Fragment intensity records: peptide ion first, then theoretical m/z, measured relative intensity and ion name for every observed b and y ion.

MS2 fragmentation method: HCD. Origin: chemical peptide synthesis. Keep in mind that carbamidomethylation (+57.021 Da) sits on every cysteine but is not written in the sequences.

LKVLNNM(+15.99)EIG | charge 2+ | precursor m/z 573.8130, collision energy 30
[189.1234,40] <y2>
[242.1863,41] <b2>
[318.1660,2] <y3>
[341.2547,22] <b3>
[341.7159,5] <b6++>
[415.2336,29] <b7++>
[454.3388,30] <b4>
[465.2014,3] <y4>
[479.7549,42] <b8++>
[536.2970,3] <b9++>
[568.3817,8] <b5>
[579.2443,3] <y5>
[682.4246,9] <b6>
[693.2872,3] <y6>
[829.4600,16] <b7>
[905.4397,2] <y8>
[958.5026,100] <b8>
[1033.5347,2] <y9>

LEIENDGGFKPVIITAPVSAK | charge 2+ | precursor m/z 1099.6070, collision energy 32
[147.1128,12] <y1>
[218.1499,11] <y2>
[243.1339,49] <b2>
[305.1819,46] <y3>
[356.2180,9] <b3>
[404.2504,5] <y4>
[485.2606,6] <b4>
[501.3031,100] <y5>
[572.3402,28] <y6>
[599.3035,2] <b5>
[612.3897,3] <y12++>
[650.3326,2] <b12++>
[673.3879,30] <y7>
[714.3304,7] <b6>
[742.9454,7] <y15++>
[786.4720,18] <y8>
[800.4589,3] <y16++>
[828.3734,5] <b8>
[849.4590,2] <b16++>
[857.4803,9] <y17++>
[899.5560,9] <y9>
[922.0016,7] <y18++>
[975.4418,7] <b9>
[978.5436,10] <y19++>
[998.6245,2] <y10>
[1043.0649,2] <y20++>
[1095.6772,61] <y11>
[1103.5367,6] <b10>
[1200.5895,2] <b11>
[1223.7722,12] <y12>
[1299.6580,6] <b12>
[1370.8406,4] <y13>
[1412.7421,8] <b13>
[1427.8621,3] <y14>
[1484.8835,10] <y15>
[1525.8260,5] <b14>
[1599.9105,4] <y16>
[1626.8738,2] <b15>
[1697.9109,7] <b16>
[1713.9534,3] <y17>
[1894.0320,2] <b18>

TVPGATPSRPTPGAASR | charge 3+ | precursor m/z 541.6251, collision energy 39
[175.1190,12] <y1>
[201.1234,6] <b2>
[279.6534,2] <y6++>
[461.2467,3] <y5>
[548.7965,42] <y11++>
[558.2994,5] <y6>
[581.8144,2] <b12++>
[599.3204,18] <y12++>
[634.8389,24] <y13++>
[663.3497,100] <y14++>
[711.8760,64] <y15++>
[756.3999,14] <y8>

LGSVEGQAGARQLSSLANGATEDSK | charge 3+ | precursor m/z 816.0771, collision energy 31
[147.1128,9] <y1>
[171.1128,38] <b2>
[234.1448,44] <y2>
[258.1448,40] <b3>
[349.1718,18] <y3>
[357.2133,6] <b4>
[478.2144,12] <y4>
[577.7993,11] <b12++>
[579.2620,23] <y5>
[650.2991,10] <y6>
[707.3206,29] <y7>
[788.8999,7] <y15++>
[821.3635,35] <y8>
[852.9292,37] <y17++>
[888.4478,38] <y18++>
[892.4007,37] <y9>
[952.4771,17] <y19++>
[980.9878,100] <y20++>
[1005.4847,8] <y10>
[1026.5327,13] <b11>
[1045.5090,80] <y21++>
[1092.5167,16] <y11>
[1095.0433,13] <y22++>
[1138.5593,11] <y23++>
[1167.0701,27] <y24++>
[1179.5488,20] <y12>

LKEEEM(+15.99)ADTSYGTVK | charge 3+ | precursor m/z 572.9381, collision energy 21
[147.1128,7] <y1>
[242.1863,18] <b2>
[246.1812,5] <y2>
[284.1605,5] <y5++>
[327.6765,9] <y6++>
[347.2289,3] <y3>
[371.2289,3] <b3>
[378.2003,21] <y7++>
[388.6784,53] <b6++>
[404.2504,24] <y4>
[424.1969,26] <b7++>
[435.7138,8] <y8++>
[471.2324,4] <y9++>
[481.7104,100] <b8++>
[500.2715,6] <b4>
[532.2343,63] <b9++>
[544.7501,17] <y10++>
[575.7502,11] <b10++>
[609.2714,7] <y11++>
[629.3141,12] <b5>
[654.3457,71] <y6>
[657.2819,3] <b11++>
[685.7927,3] <b12++>
[736.3165,3] <b13++>
[738.3140,12] <y13++>
[755.3934,79] <y7>
[776.3495,15] <b6>
[785.8507,2] <b14++>
[802.3615,17] <y14++>
[847.3866,13] <b7>
[870.4203,46] <y8>
[941.4575,24] <y9>
[962.4135,18] <b8>
[1063.4612,3] <b9>
[1150.4933,2] <b10>

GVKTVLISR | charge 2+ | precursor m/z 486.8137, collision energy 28
[157.0972,5] <b2>
[175.1190,5] <y1>
[262.1510,6] <y2>
[285.1921,7] <b3>
[375.2350,9] <y3>
[386.2398,11] <b4>
[399.7578,9] <b8++>
[408.7687,70] <y7++>
[458.3029,2] <y8++>
[485.3082,6] <b5>
[488.3191,30] <y4>
[587.3875,40] <y5>
[598.3923,3] <b6>
[688.4352,100] <y6>
[711.4763,2] <b7>
[798.5084,2] <b8>
[816.5302,25] <y7>

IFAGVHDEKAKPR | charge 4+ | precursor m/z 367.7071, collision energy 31
[175.1190,10] <y1>
[200.6370,1] <y3++>
[236.1555,2] <y4++>
[261.1598,3] <b2>
[272.1717,30] <y2>
[300.2030,5] <y5++>
[327.5139,18] <y8+++>
[360.5367,5] <y9+++>
[364.7243,9] <y6++>
[379.5439,16] <y10+++>
[400.2667,14] <y3>
[403.2229,21] <y11+++>
[422.2378,12] <y7++>
[452.2457,4] <y12+++>
[471.3038,32] <y4>
[490.7672,100] <y8++>
[540.3015,12] <y9++>
[568.8122,74] <y10++>
[599.3987,14] <y5>
[604.3307,60] <y11++>
[728.4413,16] <y6>
[843.4683,27] <y7>
[980.5272,5] <y8>

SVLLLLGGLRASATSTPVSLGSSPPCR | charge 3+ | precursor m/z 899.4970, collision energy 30
[175.1190,27] <y1>
[187.1077,27] <b2>
[300.1918,55] <b3>
[413.2758,33] <b4>
[526.3599,29] <b5>
[529.2551,76] <y4>
[530.2662,38] <y10++>
[578.7926,15] <y11++>
[616.2872,14] <y5>
[639.4440,8] <b6>
[703.3192,32] <y6>
[760.3406,100] <y7>
[873.4247,39] <y8>
[960.4567,57] <y9>
[1029.5234,32] <y21++>
[1059.5251,15] <y10>
[1156.5779,69] <y11>
[1540.9058,26] <b16>

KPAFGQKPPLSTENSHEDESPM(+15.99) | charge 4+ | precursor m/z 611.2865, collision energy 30
[166.0532,29] <y1>
[226.1550,7] <b2>
[263.1060,100] <y2>
[297.1921,4] <b3>
[350.1380,4] <y3>
[379.2214,1] <b7++>
[427.7478,11] <b8++>
[444.2605,4] <b4>
[461.2540,1] <b13+++>
[476.2742,3] <b9++>
[532.8162,8] <b10++>
[573.9653,5] <b16+++>
[576.3322,3] <b11++>
[605.2685,3] <y16+++>
[616.9795,9] <b17+++>
[626.8561,2] <b12++>
[629.3406,14] <b6>
[655.3218,24] <b18+++>
[691.3774,2] <b13++>
[698.3360,42] <b19+++>
[727.3467,66] <b20+++>
[748.3988,2] <b14++>
[757.4355,21] <b7>
[759.6976,2] <b21+++>
[791.9149,5] <b15++>
[860.4443,3] <b16++>
[924.9656,2] <b17++>
[1047.0004,1] <b19++>

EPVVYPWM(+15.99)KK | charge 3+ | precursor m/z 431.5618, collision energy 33
[147.1128,9] <y1>
[275.2078,7] <y2>
[304.6649,2] <y4++>
[326.1711,1] <b3>
[353.1913,100] <y5++>
[422.2432,19] <y3>
[425.2395,1] <b4>
[434.7229,49] <y6++>
[484.2571,5] <y7++>
[533.7913,4] <y8++>
[608.3225,27] <y4>
[705.3752,95] <y5>
[868.4386,23] <y6>
[967.5070,3] <y7>

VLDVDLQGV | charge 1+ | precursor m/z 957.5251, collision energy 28
[118.0863,2] <y1>
[213.1598,20] <b2>
[303.1663,25] <y3>
[328.1867,100] <b3>
[416.2504,12] <y4>
[427.2551,25] <b4>
[531.2773,7] <y5>
[542.2820,91] <b5>
[630.3457,4] <y6>
[655.3661,45] <b6>
[745.3727,1] <y7>
[783.4247,30] <b7>
[840.4462,16] <b8>
[858.4567,1] <y8>

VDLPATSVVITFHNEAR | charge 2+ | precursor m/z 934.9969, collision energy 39
[175.1190,39] <y1>
[215.1026,28] <b2>
[246.1561,36] <y2>
[328.1867,6] <b3>
[489.2416,15] <y4>
[626.3005,28] <y5>
[773.3689,27] <y6>
[874.4166,72] <y7>
[987.5007,98] <y8>
[1086.5691,100] <y9>
[1185.6375,29] <y10>
[1272.6696,63] <y11>
[1373.7172,39] <y12>
[1444.7543,31] <y13>
[1541.8070,34] <y14>